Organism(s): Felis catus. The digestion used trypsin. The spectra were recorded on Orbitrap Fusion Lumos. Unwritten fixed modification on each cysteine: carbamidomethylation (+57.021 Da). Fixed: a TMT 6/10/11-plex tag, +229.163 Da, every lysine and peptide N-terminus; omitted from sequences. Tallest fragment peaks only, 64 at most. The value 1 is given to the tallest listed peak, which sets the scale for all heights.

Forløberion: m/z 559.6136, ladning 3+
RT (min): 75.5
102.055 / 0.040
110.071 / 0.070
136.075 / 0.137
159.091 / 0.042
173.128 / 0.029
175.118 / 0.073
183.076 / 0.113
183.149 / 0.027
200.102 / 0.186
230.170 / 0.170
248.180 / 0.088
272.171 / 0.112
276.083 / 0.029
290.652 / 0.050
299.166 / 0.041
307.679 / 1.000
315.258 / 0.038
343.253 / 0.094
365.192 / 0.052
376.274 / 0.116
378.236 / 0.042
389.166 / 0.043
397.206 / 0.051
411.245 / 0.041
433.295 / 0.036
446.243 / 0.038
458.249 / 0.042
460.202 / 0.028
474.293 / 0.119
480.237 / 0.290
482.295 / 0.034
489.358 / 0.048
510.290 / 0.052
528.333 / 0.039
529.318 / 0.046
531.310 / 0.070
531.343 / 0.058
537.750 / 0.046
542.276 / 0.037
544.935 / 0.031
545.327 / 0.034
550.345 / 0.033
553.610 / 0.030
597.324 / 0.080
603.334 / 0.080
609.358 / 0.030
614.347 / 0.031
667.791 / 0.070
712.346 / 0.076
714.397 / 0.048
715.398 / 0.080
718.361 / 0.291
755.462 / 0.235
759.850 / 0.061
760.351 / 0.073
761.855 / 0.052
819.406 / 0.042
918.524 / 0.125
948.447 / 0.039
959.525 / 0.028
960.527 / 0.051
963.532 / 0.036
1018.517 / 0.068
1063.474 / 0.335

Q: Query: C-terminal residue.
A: Arginine (R)

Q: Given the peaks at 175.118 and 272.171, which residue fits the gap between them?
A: The spacing of 97.053 matches proline (P), whose residue mass is 97.053.

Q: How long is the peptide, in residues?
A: Residues: 11.

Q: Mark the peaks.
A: 175.118: y1, 272.171: y2, 614.347: y4, 307.679: y4^2, 365.192: y5^2, 480.237: y7^2, 537.750: y8^2, 667.791: y10^2, 343.253: b1, 474.293: b2, 603.334: b3, 718.361: b4, 819.406: b5, 948.447: b6, 1063.474: b7, 411.245: y3-17, 597.324: y4-17, 299.166: y4-17^2, 712.346: y5-17, 315.258: a1, 553.610: parent-18^3, 102.055: immonium E, 159.091: immonium W, 230.170: whole tag

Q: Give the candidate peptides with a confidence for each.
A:
#1 LMEDTEDWRPR (confidence 0.99)

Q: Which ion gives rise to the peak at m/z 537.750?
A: m/z 537.750 is identified as y8^2, representing the last 8 residues (DTEDWRPR), charge 2+.

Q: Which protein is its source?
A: PDZ and LIM domain 5 (PDLIM5, A0ABI7XWW3), residues 264 to 274 (shared; other genes: 1).